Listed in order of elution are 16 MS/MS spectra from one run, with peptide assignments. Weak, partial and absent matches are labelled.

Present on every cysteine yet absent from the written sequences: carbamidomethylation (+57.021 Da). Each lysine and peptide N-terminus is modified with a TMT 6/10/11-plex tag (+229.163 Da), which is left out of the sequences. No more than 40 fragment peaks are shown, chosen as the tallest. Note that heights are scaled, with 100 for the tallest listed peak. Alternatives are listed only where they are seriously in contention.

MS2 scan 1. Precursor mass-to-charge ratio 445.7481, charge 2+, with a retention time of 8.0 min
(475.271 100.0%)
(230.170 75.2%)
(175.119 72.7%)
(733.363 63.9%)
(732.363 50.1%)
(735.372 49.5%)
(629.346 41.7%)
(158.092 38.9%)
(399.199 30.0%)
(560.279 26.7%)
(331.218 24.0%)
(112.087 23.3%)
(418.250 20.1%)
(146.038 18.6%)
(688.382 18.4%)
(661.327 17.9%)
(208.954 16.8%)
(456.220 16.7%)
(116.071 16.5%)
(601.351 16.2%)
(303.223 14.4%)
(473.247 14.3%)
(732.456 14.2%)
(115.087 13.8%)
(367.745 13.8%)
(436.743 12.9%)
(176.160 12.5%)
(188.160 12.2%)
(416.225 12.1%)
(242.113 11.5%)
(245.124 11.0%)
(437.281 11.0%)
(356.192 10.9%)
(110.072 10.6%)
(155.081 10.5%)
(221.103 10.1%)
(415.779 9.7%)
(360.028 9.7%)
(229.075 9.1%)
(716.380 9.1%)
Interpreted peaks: 112.087: imm(R-NH3), 158.092: y1-NH3, 175.119: y1, 230.170: intact tag, 242.113: internal-SPG, 245.124: y2-NH3, 303.223: a1, 331.218: b1, 418.250: b2, 436.743: p-H2O++, 456.220: y5-NH3, 473.247: y5, 560.279: y6, 601.351: a5, 629.346: b5, 688.382: a6, 716.380: b6
Proposed sequence: TSPGGSR
Probability: 0.60

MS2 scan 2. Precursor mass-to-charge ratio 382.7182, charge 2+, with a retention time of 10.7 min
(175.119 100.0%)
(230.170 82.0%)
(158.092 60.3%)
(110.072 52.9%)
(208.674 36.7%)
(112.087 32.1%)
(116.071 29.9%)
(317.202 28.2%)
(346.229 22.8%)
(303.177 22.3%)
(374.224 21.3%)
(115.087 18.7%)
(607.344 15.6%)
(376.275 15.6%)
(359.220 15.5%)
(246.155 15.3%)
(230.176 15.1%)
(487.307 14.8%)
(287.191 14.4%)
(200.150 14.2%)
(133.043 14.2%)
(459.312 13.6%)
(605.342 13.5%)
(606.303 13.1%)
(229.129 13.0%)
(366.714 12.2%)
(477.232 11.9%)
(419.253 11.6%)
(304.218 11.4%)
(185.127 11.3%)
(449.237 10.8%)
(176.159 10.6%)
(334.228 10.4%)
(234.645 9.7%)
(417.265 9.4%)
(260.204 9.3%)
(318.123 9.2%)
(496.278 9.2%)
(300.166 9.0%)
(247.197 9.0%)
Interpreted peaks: none
Proposed sequence: none found

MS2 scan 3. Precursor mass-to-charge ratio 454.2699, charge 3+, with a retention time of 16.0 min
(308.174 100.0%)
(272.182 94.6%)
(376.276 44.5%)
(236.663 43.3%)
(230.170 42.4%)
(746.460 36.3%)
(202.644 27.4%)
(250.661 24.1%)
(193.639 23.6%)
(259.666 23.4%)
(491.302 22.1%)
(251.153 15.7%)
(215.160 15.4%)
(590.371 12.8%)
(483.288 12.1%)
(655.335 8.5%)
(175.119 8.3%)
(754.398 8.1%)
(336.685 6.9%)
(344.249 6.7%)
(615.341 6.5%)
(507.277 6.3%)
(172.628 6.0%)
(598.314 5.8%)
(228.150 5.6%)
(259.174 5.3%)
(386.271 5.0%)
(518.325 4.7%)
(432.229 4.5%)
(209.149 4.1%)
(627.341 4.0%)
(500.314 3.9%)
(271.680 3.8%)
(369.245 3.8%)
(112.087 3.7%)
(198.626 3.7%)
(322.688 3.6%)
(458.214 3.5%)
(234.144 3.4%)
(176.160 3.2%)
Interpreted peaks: none
Proposed sequence: none found

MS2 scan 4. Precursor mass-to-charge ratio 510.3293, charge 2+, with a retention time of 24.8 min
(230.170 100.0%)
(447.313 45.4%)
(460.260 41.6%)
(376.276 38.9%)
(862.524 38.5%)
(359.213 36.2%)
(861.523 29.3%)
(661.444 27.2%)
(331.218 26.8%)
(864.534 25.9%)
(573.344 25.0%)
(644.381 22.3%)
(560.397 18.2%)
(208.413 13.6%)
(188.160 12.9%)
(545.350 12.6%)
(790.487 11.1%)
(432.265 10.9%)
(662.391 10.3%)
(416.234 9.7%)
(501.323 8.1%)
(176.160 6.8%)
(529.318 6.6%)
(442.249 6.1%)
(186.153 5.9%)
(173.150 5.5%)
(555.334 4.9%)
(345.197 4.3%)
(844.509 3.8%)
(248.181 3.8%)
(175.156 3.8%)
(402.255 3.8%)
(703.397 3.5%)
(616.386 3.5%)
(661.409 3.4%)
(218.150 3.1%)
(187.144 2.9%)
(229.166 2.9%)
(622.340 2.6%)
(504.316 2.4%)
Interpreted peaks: none
Proposed sequence: no confident match

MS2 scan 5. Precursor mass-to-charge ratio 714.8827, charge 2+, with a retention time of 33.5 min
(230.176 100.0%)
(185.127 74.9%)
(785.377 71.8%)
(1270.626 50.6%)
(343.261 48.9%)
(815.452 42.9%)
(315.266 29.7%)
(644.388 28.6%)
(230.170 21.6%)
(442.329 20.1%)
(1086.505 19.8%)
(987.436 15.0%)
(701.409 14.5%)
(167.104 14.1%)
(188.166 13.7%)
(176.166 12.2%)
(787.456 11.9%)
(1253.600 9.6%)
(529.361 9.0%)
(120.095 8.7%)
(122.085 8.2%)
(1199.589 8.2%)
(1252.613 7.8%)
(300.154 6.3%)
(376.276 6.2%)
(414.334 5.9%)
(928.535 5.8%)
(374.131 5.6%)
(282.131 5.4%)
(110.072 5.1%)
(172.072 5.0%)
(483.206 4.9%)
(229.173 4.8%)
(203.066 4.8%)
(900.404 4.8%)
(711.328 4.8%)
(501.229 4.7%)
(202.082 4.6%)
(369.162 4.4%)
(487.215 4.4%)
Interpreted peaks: none
Proposed sequence: unidentified

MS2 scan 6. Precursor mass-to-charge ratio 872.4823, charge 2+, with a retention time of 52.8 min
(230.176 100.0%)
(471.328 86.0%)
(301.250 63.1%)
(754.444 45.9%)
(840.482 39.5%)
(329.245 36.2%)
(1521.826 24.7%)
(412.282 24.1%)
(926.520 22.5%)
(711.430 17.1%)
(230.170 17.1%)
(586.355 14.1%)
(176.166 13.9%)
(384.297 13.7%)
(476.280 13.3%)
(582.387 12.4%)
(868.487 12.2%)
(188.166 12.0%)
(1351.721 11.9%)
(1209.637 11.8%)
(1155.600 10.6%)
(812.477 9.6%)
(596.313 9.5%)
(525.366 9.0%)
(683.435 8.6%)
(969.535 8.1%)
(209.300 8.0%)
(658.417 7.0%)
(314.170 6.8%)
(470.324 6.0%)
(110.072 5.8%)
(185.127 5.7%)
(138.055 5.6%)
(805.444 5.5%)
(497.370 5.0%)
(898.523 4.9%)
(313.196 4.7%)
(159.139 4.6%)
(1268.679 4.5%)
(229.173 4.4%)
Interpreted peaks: none
Proposed sequence: unassigned

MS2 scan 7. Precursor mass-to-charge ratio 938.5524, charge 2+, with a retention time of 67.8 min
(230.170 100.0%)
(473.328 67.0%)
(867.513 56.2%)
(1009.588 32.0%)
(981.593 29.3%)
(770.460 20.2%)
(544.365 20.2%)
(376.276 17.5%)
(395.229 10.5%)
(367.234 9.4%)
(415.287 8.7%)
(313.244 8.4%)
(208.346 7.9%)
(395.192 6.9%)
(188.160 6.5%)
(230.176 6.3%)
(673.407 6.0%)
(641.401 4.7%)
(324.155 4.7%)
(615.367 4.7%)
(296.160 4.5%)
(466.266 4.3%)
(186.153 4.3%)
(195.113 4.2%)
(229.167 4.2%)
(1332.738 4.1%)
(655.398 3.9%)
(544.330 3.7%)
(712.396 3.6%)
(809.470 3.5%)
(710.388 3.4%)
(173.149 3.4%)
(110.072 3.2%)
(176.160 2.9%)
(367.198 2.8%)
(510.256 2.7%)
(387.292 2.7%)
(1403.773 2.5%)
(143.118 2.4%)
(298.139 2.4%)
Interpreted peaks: none
Proposed sequence: no reliable match

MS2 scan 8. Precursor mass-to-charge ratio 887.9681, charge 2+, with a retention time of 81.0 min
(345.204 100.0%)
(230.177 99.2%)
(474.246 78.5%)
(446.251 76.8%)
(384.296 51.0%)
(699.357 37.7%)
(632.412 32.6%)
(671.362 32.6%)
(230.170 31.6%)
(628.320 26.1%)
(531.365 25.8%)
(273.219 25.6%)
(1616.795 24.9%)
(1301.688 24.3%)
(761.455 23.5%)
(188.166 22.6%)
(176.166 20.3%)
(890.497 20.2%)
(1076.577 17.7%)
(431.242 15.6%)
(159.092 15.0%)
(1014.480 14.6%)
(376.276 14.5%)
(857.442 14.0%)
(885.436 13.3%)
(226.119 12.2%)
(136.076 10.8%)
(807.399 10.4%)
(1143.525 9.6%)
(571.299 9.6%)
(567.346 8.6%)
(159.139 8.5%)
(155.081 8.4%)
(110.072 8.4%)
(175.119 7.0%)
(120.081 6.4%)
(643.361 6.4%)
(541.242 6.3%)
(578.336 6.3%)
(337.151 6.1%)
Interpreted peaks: none
Proposed sequence: none found

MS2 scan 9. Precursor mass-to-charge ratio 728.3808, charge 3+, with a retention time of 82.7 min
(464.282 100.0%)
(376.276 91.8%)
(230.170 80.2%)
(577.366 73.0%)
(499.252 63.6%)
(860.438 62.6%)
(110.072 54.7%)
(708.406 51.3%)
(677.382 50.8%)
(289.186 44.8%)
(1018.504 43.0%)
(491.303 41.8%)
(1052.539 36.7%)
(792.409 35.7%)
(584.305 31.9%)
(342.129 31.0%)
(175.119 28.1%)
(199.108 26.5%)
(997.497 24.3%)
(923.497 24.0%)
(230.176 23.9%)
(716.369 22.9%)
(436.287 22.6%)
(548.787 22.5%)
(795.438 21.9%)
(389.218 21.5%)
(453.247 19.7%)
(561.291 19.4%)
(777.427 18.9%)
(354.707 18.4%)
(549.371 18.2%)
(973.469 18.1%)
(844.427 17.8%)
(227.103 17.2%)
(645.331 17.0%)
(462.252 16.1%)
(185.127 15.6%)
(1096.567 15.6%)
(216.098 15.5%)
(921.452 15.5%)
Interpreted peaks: none
Proposed sequence: unknown

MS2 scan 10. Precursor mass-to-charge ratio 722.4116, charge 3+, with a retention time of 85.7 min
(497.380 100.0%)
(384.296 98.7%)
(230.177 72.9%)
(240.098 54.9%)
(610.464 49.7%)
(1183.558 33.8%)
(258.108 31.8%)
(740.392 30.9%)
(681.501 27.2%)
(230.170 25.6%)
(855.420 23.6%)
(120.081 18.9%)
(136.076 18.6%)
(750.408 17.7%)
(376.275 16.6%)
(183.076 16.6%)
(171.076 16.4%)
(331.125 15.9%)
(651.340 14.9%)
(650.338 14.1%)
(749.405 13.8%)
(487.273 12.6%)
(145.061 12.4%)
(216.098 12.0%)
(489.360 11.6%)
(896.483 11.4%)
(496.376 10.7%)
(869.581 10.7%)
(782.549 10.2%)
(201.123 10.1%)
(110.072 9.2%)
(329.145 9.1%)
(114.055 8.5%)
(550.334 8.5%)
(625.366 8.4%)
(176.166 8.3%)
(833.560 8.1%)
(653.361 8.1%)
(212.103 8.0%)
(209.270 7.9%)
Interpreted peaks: none
Proposed sequence: unidentified

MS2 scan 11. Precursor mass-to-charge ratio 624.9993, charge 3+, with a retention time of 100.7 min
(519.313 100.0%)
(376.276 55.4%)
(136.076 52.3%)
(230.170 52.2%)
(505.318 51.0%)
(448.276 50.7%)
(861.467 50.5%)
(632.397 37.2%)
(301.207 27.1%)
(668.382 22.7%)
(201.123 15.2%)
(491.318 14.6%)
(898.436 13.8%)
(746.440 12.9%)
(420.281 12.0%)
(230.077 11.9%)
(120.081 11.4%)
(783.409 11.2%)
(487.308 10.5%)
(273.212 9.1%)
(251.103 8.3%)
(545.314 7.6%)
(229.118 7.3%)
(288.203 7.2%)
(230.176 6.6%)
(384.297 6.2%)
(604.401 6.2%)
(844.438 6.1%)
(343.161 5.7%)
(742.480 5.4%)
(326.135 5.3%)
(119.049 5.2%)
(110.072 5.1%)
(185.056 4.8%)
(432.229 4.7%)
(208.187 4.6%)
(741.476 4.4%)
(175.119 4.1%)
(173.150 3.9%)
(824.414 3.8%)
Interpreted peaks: none
Proposed sequence: unassigned

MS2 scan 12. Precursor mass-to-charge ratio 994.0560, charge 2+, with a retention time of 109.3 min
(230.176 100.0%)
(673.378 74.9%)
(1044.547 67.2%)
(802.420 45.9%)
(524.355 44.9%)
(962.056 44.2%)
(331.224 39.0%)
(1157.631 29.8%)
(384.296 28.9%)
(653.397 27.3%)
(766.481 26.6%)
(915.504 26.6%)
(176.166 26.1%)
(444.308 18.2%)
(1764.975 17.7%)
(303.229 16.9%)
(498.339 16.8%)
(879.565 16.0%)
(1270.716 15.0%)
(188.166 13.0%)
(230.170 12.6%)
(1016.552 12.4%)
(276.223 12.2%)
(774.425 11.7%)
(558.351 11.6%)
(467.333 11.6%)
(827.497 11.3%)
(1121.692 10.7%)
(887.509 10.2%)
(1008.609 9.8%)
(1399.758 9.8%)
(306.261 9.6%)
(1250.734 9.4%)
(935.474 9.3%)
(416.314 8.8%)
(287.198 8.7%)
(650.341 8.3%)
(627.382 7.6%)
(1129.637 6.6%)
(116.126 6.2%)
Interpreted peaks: none
Proposed sequence: unknown

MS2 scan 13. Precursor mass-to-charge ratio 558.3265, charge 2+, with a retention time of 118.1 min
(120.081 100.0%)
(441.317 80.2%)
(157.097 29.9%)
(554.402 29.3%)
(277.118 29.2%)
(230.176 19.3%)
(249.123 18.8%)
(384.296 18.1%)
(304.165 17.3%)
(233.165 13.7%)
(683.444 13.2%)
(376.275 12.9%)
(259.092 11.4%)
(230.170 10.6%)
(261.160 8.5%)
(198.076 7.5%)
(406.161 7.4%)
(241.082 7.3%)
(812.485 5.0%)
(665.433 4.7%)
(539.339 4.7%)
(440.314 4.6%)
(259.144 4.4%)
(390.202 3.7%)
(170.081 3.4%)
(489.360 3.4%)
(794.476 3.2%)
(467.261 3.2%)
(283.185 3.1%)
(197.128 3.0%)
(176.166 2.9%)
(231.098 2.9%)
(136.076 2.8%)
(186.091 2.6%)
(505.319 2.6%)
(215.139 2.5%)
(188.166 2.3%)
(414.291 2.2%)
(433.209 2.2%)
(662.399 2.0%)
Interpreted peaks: none
Proposed sequence: unknown

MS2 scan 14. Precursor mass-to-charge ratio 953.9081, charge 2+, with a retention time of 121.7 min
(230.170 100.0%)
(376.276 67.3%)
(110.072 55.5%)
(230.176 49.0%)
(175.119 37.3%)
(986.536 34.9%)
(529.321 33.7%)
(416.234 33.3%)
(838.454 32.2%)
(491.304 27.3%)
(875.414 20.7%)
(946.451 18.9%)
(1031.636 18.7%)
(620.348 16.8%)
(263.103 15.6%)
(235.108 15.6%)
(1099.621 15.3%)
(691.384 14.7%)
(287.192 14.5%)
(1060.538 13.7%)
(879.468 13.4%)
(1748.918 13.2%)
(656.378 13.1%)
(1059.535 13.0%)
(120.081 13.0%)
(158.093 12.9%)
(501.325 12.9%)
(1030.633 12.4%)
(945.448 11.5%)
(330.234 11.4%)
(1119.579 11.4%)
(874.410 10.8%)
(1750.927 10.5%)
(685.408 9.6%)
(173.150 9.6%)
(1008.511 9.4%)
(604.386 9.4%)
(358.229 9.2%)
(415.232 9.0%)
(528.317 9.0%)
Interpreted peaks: none
Proposed sequence: none found

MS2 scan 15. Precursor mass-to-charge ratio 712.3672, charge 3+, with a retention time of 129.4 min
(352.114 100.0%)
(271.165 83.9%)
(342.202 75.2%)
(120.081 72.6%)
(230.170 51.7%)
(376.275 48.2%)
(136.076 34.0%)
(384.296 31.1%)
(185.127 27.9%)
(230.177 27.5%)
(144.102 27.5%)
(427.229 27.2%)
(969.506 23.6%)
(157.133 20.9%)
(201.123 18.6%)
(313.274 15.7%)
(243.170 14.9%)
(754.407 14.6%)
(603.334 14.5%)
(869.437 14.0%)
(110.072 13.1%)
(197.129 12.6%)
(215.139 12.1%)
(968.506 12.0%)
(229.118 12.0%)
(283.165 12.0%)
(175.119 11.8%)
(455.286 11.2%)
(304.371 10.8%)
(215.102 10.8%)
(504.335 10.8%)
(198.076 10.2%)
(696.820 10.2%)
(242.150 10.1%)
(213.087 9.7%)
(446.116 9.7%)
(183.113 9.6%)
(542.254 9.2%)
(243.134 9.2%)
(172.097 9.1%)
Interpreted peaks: none
Proposed sequence: no peptide assigned

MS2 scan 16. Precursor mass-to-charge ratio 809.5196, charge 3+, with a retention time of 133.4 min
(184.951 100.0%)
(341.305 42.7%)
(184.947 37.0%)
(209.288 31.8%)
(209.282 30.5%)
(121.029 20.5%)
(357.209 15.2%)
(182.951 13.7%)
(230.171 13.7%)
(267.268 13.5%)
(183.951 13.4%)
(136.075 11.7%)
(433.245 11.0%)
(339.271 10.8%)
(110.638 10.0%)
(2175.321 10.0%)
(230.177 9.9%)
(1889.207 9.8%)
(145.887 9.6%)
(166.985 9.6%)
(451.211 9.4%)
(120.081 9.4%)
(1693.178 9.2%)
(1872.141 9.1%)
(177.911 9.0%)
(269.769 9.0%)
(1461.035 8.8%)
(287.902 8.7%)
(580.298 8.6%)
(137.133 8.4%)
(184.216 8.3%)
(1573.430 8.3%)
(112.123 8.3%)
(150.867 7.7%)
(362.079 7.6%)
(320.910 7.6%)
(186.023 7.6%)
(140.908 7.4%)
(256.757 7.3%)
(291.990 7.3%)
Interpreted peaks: none
Proposed sequence: no peptide assigned

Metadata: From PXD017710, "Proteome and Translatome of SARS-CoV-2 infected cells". Sample source (organism): Homo sapiens. The sample: run type: fraction series; material: cells; fraction: 3. Protein digestion was performed with trypsin. Tandem mass spectra were obtained on Q Exactive HF by means of HCD fragmentation.